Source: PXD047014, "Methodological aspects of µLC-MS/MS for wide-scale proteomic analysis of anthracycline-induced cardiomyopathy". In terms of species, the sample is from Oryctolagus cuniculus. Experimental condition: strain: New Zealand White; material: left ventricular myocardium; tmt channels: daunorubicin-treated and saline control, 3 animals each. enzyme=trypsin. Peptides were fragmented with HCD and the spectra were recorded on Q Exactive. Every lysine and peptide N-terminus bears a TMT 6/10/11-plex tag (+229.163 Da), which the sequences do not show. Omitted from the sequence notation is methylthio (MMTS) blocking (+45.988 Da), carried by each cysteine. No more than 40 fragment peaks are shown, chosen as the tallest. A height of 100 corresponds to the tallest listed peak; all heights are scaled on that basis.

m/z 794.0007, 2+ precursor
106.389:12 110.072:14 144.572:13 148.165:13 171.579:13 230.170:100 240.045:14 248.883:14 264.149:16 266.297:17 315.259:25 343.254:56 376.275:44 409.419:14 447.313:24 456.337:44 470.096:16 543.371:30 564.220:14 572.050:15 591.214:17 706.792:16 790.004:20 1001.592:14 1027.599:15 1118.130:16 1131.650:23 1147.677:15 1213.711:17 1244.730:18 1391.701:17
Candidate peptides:
1. ILSLQNEIAK, almost certain, 99%
Molecular formula: C66[13C]8H129N15[15N]2O20 | Calculated mass: 1585.9809 Da | Mass error: +3.8 ppm | Cleavages seen: 6 of 9 | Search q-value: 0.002 | Protein: Plakophilin-2 (PKP2, A0A5F9CBV1) | Location: 651-660
Peak annotations: 230.170 is cleaved tag, 343.254 is b1, 456.337 is b2, 376.275 is y1, 543.371 is b3, 315.259 is a1, 447.313 is y2, 1131.650 is y8, 1244.730 is y9, 1027.599 is b7